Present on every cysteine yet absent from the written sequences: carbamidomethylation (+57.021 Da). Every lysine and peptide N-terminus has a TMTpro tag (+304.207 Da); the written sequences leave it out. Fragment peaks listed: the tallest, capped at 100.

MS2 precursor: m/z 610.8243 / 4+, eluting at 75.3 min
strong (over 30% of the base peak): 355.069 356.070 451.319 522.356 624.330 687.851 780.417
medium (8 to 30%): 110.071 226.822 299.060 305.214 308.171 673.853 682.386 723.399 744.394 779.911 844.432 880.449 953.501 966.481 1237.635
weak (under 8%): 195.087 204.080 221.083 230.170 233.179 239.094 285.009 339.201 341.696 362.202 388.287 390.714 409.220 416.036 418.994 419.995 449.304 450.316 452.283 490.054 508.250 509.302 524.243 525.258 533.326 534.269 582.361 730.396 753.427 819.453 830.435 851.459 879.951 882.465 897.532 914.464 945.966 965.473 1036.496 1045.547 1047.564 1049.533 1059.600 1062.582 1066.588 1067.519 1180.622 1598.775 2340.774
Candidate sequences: {"FGDVGADTLGHIAEACAK": "very strong"}
Modified residues: only the fixed ones; Chemical formula: C94[13C]14H172N24[15N]4O33S; Monoisotopic mass: 2439.2713 Da; Mass error: -1.3 ppm; Cleavages seen: 16 of 17; Order not fixed by the main ion series: T8-L9
Annotation:
451.32	y1
522.36	y2
682.39	y3
341.70	y3^2
753.43	y4
882.47	y5
953.50	y6
1066.59	y7
452.28	b1
509.30	b2
624.33	b3
723.40	b4
780.42	b5
851.46	b6
966.48	b7
1180.62	b9
1237.64	b10
687.85	b11^2
744.39	b12^2
779.91	b13^2
844.43	b14^2
879.95	b15^2
195.09	int(GH)
308.17	int(LGH)
409.22	int(TLGH)
110.07	H immonium
305.21	whole tag
880.45	b15^2 M+1

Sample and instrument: The proteins underwent trypsin digestion. The instrument was Orbitrap Fusion Lumos.